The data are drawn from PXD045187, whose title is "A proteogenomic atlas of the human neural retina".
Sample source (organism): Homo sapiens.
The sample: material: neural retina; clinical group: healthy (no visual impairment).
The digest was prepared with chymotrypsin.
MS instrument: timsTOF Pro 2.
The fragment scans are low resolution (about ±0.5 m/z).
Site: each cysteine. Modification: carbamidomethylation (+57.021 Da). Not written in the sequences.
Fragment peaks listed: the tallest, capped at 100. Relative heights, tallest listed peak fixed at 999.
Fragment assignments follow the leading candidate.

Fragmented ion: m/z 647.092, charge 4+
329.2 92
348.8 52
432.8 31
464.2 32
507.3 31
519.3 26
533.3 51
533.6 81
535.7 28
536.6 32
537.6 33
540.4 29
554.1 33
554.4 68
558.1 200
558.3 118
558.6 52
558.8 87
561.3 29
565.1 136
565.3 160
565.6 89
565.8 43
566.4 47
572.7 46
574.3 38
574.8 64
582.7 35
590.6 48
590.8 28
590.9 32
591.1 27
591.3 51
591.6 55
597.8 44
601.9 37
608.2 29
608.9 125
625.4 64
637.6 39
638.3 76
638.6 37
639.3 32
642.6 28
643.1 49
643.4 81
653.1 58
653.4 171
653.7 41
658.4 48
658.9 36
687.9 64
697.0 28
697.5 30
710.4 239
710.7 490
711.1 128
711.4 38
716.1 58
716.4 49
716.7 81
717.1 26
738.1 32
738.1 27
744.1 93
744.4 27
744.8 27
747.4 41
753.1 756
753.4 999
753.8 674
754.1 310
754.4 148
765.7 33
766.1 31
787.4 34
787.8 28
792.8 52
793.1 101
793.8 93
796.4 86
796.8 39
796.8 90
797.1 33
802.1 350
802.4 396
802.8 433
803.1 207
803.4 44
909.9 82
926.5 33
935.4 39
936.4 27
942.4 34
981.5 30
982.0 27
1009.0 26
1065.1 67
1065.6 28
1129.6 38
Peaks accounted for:
329.2: y2
744.1: y6
753.8: y12++
802.8: y13++
909.9: y15++
554.4: b5
625.4: b6
608.9: b12++
653.4: b18+++
710.7: b20+++
753.4: b21+++
Likeliest peptide: RKVAVAAASKPHVEIRQDGDQFY
Estimated confidence: confident
PTMs: none; Formula: C114H181N35O34; From protein: Cellular retinoic acid-binding protein 1 (CRABP1, P29762); Position in protein: 30-52; Protein's organism: Homo sapiens; Observed mass: 2584.339 Da; Order not shown by the fragments: R1-V5, S9-K10, V13-Q17, G19-D20, F22-Y23